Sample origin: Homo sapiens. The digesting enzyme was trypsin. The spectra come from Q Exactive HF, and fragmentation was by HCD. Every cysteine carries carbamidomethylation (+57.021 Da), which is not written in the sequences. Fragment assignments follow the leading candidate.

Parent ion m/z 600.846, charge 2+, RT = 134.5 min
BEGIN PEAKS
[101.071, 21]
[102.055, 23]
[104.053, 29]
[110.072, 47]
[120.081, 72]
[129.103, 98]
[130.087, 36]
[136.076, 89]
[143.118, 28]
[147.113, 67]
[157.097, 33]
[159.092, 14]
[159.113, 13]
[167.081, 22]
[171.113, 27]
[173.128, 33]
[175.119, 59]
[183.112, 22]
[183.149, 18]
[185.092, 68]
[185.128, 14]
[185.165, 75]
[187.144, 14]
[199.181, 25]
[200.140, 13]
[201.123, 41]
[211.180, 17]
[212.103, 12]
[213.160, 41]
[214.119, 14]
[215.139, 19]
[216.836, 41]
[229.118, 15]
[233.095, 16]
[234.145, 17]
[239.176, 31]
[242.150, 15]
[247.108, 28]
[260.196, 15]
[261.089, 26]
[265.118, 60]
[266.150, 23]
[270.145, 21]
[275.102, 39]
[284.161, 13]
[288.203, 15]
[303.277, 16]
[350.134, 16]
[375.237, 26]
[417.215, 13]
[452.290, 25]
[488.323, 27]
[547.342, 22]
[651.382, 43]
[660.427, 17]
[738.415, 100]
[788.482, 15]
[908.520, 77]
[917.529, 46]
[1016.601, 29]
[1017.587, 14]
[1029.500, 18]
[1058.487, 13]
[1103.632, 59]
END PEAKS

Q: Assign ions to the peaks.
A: y1 +K 147.113 | y2 +I 260.196 | y5 +SSL 547.342 | y6 +L 660.427 | y7 +Q 788.482 | y8 +E 917.529 | y9 +V 1016.601 | y10 +S 1103.632 | b2 +PS 185.092 | b3 +V 284.161 | y1-H2O 129.103 | y1-NH3 130.087 | b2-H2O 167.081 | b3-H2O 266.150 | a2 157.097 | Q immonium 101.071 | E immonium 102.055

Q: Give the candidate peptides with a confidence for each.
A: PSVEQLSSLIK [95%] or PSVEKTTPTIK [5%]

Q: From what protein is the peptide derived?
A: Trafficking protein particle complex subunit 8 (TRAPPC8, Q9Y2L5), residues 1301 to 1311.

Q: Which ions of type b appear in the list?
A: b2 and b3.

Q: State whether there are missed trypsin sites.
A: Count: 0.

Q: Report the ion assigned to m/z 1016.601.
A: Assignment for m/z 1016.601: y9, i.e. the last 9 residues (VEQLSSLIK), charge 1+.